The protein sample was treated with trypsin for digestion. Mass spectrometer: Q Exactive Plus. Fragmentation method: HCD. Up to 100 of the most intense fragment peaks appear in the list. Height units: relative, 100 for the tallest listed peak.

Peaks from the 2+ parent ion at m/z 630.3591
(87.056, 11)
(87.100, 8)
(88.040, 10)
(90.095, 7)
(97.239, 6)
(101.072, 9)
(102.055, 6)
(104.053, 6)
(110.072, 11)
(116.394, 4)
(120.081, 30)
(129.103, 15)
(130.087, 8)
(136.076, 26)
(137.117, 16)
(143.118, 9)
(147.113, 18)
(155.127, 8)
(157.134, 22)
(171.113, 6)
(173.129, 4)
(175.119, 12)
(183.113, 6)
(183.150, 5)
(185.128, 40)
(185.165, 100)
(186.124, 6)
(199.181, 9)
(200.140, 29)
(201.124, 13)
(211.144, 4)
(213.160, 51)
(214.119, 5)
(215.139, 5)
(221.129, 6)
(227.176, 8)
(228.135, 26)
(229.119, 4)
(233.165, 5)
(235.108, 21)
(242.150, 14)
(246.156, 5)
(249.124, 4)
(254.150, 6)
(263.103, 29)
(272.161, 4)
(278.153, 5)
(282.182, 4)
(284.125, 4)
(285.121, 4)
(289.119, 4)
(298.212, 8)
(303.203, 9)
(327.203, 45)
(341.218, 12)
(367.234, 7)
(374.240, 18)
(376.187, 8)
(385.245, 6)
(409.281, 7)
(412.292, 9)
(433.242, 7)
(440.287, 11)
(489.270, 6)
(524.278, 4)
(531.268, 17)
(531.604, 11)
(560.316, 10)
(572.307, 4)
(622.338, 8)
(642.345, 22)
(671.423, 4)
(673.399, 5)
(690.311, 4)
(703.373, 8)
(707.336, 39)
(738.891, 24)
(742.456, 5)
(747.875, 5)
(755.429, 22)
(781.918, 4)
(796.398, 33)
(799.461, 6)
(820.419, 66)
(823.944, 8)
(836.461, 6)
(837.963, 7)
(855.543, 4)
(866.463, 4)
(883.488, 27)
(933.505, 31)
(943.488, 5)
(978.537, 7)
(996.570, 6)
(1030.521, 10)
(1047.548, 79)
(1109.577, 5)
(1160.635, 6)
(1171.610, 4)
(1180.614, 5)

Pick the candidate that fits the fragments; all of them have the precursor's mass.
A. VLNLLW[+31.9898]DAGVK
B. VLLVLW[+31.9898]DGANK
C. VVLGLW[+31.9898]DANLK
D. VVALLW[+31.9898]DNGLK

Selected: A, VLNLLW[+31.9898]DAGVK.

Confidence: fairly confident
Fragment assignments: [(87.06, "imm. N"), (88.04, "imm. D"), (129.10, "y1-H2O"), (130.09, "y1-NH3"), (147.11, "y1"), (185.17, "a2"), (213.16, "b2"), (228.14, "AGV internal"), (303.20, "y3"), (327.20, "b3"), (341.22, "LNL internal"), (374.24, "y4"), (412.29, "a4"), (440.29, "b4"), (489.27, "y5"), (524.28, "y9^2+"), (572.31, "y10-NH3^2+"), (690.31, "y6-NH3"), (707.34, "y6"), (820.42, "y7"), (933.51, "y8"), (1030.52, "y9-NH3"), (1047.55, "y9"), (1160.64, "y10")]